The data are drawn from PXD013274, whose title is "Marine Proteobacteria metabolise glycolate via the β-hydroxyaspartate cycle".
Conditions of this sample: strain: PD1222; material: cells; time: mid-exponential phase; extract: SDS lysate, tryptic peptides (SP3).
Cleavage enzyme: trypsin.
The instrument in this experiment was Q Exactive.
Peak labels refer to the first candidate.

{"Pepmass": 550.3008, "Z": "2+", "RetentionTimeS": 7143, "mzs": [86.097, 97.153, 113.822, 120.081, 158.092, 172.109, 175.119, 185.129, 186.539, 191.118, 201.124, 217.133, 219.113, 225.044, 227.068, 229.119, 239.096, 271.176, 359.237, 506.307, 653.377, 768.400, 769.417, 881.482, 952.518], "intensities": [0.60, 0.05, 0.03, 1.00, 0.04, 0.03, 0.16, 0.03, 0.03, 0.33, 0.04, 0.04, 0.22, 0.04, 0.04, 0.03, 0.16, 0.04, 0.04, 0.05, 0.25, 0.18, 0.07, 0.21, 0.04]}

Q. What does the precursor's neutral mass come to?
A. 1098.587 Da. Working: subtract the proton mass 1.00728 from the m/z, then multiply by 2.

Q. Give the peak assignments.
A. 120.08 [immonium F], 86.10 [immonium L/I], 191.12 [a2], 653.38 [y5], 219.11 [b2], 881.48 [y7], 768.40 [y6], 175.12 [y1], 506.31 [y4], 952.52 [y8], 359.24 [y3], 201.12 [internal LD-CO], 158.09 [y1-NH3], 271.18 [y2-NH3], 229.12 [internal LD], 185.13 [internal AL]

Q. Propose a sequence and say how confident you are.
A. {"FALDFFALR": "99%"}

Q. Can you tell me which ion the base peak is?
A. The peak at m/z 120.081 is assigned to immonium F, which represents the immonium ion of phenylalanine.

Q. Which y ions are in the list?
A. y1, y3, y4, y5, y6, y7 and y8.

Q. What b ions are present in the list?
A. b2.

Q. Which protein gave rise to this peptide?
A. Acetate kinase (ackA, A1B9S8), residues 292 to 300.